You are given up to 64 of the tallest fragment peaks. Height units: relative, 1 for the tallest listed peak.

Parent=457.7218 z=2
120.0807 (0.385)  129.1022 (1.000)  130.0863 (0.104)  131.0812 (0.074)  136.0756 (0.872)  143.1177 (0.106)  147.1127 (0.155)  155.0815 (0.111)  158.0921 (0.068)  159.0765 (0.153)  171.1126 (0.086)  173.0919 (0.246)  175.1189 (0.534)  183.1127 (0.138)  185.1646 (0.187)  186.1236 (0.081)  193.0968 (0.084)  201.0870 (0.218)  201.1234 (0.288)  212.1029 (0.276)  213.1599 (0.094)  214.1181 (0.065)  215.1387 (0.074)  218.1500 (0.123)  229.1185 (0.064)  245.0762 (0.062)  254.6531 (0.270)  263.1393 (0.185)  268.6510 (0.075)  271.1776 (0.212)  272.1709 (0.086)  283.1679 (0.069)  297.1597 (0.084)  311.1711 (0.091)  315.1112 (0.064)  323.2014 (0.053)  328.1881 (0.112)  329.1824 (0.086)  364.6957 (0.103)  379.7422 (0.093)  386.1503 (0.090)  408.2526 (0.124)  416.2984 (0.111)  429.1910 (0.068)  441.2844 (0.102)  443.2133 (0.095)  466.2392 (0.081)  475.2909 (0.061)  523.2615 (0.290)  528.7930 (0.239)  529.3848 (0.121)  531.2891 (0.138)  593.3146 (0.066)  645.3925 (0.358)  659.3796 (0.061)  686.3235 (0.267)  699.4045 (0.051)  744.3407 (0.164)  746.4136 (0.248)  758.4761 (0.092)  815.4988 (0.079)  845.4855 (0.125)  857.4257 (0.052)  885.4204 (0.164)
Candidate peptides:
1. EVYGGFSR (prob. 0.95)
Modifications: none | Molecular formula: C41H59N11O13 | Monoisotopic mass: 913.4294 Da | Precursor error: -0.4 ppm | Share of listed intensity explained: 27% | Bonds covered: 4 of 7 | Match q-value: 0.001 | Source protein: NADH:ubiquinone oxidoreductase, subunit RnfD (Ferpe_0907, H9UBX5) | Location: 100-107 | Species: Fervidobacterium pennivorans
Marked peaks:
y1: 175.1189
y4: 466.2392
y5: 523.2615
y6: 686.3235
b2: 229.1185
y1-NH3: 158.0921
a2: 201.1234
F immonium: 120.0807
Y immonium: 136.0756

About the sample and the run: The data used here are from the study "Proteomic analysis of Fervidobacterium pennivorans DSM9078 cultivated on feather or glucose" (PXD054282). Sample source (organism): Fervidobacterium pennivorans DSM 9078. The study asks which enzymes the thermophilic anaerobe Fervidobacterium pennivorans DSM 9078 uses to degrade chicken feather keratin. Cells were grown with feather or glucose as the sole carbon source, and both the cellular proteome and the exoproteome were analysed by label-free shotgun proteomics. The sample: strain: DSM 9078; genome: CP003260. Peptides were generated by digestion with trypsin. Recorded on Orbitrap Exploris 480.